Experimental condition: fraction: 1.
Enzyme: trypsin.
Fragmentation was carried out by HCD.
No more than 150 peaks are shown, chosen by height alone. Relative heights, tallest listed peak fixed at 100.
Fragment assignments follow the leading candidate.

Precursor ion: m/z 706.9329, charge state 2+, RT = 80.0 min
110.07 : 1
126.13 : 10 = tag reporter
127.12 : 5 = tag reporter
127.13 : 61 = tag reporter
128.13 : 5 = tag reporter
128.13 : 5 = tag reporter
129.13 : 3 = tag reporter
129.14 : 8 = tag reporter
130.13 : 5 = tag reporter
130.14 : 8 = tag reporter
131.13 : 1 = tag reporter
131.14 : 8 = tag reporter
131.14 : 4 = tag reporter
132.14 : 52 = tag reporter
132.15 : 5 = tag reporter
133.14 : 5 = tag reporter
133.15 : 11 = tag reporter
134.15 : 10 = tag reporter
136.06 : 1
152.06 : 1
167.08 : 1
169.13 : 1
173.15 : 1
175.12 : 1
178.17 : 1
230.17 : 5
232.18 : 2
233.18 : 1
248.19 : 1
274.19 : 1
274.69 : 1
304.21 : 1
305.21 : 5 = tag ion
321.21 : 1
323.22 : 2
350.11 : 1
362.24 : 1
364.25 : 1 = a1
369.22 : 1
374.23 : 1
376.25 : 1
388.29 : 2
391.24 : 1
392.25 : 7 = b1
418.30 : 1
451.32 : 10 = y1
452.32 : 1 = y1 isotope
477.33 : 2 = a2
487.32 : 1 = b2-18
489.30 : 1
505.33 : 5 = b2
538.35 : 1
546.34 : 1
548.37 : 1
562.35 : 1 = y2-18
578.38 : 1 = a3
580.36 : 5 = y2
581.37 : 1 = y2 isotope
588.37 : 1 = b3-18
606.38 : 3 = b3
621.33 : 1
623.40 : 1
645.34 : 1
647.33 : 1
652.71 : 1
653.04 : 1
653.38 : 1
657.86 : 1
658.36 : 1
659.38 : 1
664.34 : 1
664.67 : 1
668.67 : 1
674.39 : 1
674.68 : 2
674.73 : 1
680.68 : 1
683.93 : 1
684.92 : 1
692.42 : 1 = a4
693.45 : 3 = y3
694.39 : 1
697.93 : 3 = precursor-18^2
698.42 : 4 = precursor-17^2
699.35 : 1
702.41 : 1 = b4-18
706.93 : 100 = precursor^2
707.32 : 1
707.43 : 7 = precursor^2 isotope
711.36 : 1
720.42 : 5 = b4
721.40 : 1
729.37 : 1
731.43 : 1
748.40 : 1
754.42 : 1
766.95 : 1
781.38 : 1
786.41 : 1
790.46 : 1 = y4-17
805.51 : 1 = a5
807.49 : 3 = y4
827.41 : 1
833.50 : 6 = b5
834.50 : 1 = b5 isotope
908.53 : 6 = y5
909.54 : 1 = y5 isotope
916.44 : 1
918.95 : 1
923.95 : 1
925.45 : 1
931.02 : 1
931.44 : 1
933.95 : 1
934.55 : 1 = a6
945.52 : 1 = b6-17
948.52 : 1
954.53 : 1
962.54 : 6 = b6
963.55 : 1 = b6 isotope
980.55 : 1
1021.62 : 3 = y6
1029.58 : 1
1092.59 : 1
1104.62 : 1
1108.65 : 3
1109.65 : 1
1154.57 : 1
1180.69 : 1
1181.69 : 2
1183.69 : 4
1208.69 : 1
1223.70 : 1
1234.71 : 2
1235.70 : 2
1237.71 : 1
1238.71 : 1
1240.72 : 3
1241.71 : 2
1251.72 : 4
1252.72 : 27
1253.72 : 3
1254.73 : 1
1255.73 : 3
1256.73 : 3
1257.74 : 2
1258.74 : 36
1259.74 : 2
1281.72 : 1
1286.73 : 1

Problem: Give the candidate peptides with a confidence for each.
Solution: [+304.2071]-SITNLEK[+304.2071] (confidence 0.95)

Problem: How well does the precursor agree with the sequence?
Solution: The calculated value is m/z 706.9339, and the resulting error is -1.4 ppm.

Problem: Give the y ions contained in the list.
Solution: y1, y2, y3, y4, y5 and y6.

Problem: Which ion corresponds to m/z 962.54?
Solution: The signal at m/z 962.54 corresponds to b6, namely the first 6 residues (SITNLE), charge 1+.

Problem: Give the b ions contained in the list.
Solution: b1, b2, b3, b4, b5 and b6.